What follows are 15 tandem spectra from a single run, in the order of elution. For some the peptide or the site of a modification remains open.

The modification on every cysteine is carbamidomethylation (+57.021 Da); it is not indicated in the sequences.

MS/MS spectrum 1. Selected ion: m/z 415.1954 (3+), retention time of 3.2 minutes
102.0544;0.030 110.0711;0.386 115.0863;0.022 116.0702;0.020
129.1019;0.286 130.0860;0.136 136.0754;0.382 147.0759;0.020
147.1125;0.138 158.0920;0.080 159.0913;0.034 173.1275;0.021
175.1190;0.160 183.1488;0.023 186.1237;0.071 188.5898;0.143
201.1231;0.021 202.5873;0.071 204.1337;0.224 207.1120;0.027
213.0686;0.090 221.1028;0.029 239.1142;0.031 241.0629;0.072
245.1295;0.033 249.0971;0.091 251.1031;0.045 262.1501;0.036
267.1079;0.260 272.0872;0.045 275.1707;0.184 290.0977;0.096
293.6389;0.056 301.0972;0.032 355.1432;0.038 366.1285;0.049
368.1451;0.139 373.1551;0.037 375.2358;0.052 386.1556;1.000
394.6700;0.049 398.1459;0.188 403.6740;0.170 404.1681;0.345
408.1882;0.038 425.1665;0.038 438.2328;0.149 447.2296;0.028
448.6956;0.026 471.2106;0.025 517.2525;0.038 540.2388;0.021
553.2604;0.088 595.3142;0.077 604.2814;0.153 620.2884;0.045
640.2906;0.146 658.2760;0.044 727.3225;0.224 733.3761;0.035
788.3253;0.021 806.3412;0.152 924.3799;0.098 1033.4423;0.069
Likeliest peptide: no confident match

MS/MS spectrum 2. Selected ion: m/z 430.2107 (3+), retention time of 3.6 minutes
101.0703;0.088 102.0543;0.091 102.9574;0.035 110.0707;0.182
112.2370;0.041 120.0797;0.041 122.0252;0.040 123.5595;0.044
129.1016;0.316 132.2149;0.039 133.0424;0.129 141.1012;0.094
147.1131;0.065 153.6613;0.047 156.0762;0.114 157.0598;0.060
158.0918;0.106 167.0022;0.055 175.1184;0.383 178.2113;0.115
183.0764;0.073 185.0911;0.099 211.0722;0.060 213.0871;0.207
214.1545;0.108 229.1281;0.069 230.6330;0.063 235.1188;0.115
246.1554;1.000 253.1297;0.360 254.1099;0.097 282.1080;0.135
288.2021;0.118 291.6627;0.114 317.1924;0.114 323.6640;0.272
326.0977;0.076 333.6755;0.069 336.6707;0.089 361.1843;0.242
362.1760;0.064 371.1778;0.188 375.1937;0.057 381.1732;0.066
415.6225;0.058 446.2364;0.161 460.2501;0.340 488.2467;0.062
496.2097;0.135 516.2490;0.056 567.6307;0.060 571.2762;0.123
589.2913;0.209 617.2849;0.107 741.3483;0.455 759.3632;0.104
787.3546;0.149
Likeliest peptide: no peptide assigned

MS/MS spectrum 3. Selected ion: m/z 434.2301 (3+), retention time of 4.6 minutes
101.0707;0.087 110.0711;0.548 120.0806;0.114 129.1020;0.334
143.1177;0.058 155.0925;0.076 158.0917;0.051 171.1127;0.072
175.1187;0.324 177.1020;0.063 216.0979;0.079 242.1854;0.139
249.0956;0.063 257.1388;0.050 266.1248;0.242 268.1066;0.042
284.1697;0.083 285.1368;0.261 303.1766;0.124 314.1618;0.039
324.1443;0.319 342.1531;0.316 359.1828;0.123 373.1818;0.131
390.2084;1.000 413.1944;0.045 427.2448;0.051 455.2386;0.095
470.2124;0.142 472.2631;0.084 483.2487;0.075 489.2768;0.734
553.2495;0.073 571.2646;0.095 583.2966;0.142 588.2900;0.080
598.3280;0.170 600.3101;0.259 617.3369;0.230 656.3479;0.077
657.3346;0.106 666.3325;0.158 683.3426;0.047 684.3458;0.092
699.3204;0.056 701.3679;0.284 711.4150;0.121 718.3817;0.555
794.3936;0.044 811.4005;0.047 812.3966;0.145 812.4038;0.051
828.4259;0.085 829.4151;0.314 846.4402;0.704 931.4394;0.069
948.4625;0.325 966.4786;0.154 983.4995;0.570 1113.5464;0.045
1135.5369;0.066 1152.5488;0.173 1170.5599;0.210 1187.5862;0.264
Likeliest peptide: GPSRAAGSQGLSGR
Confidence in the match: 25%
Alternatives: LVVCQRPSGER 25%
More than one sequence is compatible with the scan.
Marked peaks for the leading candidate: 101.0707 (immonium Q) | 158.0917 (y1-NH3) | 175.1187 (y1) | 483.2487 (b11-NH3++) | 489.2768 (y5) | 600.3101 (y6-NH3) | 617.3369 (y6) | 656.3479 (a8) | 666.3325 (b8-H2O) | 684.3458 (b8) | 794.3936 (b9-H2O) | 812.4038 (b9)

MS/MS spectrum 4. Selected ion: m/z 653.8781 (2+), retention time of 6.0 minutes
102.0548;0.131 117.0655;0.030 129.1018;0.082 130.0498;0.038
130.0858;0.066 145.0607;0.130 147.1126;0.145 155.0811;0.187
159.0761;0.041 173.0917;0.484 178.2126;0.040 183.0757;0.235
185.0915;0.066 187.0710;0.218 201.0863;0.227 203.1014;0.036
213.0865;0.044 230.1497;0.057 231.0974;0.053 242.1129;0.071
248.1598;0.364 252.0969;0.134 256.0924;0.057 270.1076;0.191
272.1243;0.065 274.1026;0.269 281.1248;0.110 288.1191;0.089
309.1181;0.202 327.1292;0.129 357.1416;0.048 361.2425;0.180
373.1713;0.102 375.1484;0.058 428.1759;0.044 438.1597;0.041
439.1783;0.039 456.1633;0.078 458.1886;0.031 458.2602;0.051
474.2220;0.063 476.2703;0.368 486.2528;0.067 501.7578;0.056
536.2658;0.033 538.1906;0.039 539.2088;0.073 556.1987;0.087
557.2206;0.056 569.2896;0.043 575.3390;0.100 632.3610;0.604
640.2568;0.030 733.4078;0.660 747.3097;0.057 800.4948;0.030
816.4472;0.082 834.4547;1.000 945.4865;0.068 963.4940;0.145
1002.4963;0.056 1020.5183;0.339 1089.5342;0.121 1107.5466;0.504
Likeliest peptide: no confident match
Several fragments fit a peptide of similar m/z: EASGETTGVDITK (2+), giving 147.1126 (y1) | 201.0863 (b2) | 248.1598 (y2) | 288.1191 (b3) | 361.2425 (y3) | 476.2703 (y4) | 575.3390 (y5) | 632.3610 (y6) | 733.4078 (y7) | 834.4547 (y8) | 963.4940 (y9) | 1020.5183 (y10) | 1107.5466 (y11)

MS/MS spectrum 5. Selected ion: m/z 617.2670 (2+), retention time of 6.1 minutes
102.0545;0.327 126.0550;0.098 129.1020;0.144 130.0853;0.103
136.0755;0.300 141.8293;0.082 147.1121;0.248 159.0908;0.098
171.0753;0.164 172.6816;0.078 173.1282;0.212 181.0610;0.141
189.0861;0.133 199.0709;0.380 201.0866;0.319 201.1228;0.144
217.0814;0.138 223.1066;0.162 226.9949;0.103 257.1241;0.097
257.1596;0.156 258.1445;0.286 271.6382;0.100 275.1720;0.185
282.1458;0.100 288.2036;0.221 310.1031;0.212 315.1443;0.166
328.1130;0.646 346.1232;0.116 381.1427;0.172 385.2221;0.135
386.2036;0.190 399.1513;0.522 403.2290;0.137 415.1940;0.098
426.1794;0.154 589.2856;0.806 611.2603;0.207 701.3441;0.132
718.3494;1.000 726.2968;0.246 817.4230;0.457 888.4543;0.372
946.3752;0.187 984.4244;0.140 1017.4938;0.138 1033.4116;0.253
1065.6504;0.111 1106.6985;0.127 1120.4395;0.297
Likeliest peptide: unassigned

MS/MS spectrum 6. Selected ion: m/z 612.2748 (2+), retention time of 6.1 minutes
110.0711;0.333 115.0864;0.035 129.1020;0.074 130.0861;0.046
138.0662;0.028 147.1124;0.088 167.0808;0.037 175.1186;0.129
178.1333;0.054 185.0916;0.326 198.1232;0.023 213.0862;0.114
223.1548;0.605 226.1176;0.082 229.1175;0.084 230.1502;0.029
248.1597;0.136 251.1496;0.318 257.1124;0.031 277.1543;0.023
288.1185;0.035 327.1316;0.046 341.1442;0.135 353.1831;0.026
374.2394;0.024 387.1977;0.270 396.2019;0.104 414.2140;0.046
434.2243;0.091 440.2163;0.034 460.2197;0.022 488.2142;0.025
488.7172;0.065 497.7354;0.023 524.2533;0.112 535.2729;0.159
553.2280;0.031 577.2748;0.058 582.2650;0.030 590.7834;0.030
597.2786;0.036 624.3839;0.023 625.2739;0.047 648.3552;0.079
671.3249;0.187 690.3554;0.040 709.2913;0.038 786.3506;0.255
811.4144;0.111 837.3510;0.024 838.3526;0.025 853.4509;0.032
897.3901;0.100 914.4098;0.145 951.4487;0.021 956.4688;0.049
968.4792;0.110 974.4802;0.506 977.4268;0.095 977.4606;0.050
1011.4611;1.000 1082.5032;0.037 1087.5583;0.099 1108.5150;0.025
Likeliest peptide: not identified

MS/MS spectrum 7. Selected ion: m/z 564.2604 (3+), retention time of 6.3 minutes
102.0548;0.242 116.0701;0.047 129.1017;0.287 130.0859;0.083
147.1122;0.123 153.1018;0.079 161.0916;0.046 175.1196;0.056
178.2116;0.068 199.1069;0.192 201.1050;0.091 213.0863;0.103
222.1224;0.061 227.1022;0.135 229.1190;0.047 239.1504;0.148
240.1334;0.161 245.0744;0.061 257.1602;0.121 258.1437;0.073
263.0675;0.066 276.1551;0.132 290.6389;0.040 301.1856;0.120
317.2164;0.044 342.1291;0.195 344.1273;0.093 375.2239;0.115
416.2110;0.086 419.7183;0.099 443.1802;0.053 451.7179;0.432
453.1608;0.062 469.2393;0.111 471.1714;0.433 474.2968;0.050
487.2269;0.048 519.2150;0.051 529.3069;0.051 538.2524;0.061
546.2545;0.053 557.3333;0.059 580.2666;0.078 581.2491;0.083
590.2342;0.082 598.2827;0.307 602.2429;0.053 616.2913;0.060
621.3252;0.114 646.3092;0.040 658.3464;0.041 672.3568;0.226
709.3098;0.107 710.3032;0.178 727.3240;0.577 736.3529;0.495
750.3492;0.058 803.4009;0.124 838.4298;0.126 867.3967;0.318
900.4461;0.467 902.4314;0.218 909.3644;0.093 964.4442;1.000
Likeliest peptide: KQPDEEPMDM(ox)VVEK
Confidence in the match: 99%
Marked peaks: 102.0548 (immonium E) | 129.1017 (y1-H2O) | 130.0859 (y1-NH3) | 147.1122 (y1) | 199.1069 (internal EP-CO) | 213.0863 (internal PD) | 227.1022 (internal EP) | 229.1190 (internal VE) | 239.1504 (b2-H2O) | 240.1334 (b2-NH3) | 245.0744 (internal DE) | 257.1602 (b2) | 258.1437 (y2-H2O) | 263.0675 (internal DM(ox)) | 276.1551 (y2) | 290.6389 (b5-H2O++) | 342.1291 (internal PDE) | 344.1273 (internal PMD) | 375.2239 (y3) | 469.2393 (b4) | 471.1714 (internal PDEE) | 474.2968 (y4) | 580.2666 (b5-H2O) | 581.2491 (b5-NH3) | 590.2342 (internal PMDM(ox)V) | 598.2827 (b5) | 621.3252 (y5) | 672.3568 (y6-CH4SO) | 709.3098 (b6-H2O) | 710.3032 (b6-NH3) | 727.3240 (b6) | 736.3529 (y6) | 867.3967 (y7) | 900.4461 (y8-CH4SO) | 964.4442 (y8)

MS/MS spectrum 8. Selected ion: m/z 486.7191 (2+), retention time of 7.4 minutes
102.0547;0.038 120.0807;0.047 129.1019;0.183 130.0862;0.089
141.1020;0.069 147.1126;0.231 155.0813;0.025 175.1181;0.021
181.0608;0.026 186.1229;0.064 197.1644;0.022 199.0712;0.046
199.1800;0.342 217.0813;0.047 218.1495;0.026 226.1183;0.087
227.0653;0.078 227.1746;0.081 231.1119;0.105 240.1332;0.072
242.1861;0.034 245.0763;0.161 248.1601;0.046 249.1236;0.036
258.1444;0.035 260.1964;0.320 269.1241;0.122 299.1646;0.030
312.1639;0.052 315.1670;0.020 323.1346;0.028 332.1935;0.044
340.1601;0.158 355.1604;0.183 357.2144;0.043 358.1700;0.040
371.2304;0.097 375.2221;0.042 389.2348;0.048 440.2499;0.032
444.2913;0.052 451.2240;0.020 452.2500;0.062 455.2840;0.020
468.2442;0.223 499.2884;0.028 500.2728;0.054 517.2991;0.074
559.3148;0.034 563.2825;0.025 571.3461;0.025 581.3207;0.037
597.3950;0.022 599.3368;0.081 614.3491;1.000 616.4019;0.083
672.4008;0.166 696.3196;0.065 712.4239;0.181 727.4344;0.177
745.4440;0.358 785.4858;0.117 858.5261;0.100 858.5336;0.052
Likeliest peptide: unassigned

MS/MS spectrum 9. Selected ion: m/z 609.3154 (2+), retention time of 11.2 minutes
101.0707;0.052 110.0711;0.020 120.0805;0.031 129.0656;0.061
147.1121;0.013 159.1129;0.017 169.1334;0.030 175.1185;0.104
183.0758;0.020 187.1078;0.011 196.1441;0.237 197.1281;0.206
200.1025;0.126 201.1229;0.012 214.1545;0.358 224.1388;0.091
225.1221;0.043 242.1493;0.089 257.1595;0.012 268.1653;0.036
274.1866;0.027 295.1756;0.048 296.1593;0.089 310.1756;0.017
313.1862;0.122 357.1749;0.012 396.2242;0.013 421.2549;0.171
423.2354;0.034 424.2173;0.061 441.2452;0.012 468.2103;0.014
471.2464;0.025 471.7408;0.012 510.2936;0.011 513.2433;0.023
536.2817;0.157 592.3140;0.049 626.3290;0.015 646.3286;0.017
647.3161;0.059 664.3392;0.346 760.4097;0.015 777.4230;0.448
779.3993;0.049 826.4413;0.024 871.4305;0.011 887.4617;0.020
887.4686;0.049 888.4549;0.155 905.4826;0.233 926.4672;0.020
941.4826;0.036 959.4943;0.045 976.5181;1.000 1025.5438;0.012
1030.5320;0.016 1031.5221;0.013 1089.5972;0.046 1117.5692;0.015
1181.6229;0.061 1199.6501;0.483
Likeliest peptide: not identified
Several fragments fit a peptide of similar m/z: QIAQLQDFVR (2+), giving 175.1185 (y1) | 242.1493 (b2) | 274.1866 (y2) | 313.1862 (b3) | 421.2549 (y3) | 441.2452 (b4) | 536.2817 (y4) | 664.3392 (y5) | 777.4230 (y6) | 905.4826 (y7) | 976.5181 (y8)

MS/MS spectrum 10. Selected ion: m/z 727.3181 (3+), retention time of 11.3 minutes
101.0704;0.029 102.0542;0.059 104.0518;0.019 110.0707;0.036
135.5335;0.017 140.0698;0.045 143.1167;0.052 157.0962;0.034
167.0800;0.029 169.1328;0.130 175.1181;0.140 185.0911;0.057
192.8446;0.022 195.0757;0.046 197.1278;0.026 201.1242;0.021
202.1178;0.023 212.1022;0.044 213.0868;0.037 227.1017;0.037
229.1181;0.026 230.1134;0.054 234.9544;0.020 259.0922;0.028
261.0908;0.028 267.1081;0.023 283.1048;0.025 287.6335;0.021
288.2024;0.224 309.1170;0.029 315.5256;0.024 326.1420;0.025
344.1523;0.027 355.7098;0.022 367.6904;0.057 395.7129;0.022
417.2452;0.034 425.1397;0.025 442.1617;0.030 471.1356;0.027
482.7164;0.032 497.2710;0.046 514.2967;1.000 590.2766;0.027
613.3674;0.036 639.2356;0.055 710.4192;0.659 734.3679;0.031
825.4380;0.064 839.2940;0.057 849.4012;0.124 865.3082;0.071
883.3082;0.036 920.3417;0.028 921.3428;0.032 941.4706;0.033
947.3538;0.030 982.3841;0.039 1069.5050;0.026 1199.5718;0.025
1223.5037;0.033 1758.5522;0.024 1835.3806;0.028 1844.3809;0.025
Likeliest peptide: unknown

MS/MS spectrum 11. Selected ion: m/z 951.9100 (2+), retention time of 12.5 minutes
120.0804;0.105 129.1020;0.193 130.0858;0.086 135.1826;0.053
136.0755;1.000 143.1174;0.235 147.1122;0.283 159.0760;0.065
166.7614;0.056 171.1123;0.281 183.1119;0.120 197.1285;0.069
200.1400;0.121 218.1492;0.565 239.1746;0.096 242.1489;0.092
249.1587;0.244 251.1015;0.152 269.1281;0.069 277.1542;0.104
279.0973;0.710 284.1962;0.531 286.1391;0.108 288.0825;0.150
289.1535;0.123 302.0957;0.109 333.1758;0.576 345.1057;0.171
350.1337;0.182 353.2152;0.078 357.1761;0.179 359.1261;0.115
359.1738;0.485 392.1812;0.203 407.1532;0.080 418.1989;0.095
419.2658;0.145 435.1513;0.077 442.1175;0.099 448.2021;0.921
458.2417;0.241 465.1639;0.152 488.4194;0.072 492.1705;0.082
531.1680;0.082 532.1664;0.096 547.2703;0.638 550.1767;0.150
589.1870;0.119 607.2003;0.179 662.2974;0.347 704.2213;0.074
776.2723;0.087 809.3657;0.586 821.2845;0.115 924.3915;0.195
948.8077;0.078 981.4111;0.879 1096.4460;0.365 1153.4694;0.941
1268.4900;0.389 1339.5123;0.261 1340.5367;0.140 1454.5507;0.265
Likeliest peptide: unknown

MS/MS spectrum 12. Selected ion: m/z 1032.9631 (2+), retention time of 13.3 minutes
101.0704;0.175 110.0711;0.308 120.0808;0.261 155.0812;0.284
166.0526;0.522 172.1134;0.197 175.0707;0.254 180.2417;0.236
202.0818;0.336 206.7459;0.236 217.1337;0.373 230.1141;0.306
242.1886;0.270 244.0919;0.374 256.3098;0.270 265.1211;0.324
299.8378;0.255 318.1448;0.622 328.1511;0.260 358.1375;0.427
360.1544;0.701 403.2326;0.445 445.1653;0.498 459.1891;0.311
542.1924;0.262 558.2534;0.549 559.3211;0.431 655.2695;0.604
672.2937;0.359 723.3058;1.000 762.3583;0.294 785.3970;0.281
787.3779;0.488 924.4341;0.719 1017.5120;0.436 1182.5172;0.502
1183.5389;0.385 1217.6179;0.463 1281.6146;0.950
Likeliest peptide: unassigned

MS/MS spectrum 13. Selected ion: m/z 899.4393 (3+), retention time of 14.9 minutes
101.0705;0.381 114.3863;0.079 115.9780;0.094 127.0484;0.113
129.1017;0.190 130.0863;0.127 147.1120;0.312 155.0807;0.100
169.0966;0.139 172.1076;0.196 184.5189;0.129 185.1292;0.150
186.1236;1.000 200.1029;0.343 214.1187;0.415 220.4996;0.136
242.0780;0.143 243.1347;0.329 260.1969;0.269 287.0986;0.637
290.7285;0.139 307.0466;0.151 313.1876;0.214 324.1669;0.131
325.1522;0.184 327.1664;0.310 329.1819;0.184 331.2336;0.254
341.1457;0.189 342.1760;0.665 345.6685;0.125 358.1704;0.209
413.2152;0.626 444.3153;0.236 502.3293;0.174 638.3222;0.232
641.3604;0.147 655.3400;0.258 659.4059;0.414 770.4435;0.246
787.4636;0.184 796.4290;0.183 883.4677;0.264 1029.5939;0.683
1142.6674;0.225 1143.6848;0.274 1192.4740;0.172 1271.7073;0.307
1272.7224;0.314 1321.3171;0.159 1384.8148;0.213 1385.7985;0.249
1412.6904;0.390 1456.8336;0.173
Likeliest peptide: not identified

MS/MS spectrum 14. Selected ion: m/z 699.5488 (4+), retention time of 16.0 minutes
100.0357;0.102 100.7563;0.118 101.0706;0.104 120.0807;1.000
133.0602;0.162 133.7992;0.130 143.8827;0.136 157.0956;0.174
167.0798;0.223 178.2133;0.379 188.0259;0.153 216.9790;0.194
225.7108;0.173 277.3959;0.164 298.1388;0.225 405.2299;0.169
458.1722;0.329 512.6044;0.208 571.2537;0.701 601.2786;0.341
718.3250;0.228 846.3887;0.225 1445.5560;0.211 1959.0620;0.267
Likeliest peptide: not identified

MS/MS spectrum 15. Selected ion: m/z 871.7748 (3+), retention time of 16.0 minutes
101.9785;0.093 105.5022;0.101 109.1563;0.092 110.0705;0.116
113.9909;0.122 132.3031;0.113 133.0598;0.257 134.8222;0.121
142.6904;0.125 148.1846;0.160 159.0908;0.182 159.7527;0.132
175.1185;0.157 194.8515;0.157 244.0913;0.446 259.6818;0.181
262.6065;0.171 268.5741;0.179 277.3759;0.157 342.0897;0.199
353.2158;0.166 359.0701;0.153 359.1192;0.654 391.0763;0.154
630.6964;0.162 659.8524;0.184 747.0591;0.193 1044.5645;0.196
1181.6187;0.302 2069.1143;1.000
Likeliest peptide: DQDWPALAVDLAHHLQVSEDVVR
Confidence in the match: 90%
Marked peaks: 110.0705 (immonium H) | 159.0908 (immonium W) | 175.1185 (y1) | 244.0913 (b2) | 342.0897 (b3-NH3) | 353.2158 (internal PALA) | 359.1192 (b3) | 659.8524 (y11++) | 1044.5645 (y9) | 1181.6187 (y10) | 2069.1143 (y19)

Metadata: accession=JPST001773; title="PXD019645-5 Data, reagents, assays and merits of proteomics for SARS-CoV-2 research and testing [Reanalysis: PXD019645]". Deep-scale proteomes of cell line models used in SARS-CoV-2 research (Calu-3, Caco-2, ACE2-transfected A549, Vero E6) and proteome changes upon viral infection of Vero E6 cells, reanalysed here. Proteolysis: trypsin. Spectra were acquired on Orbitrap Fusion Lumos.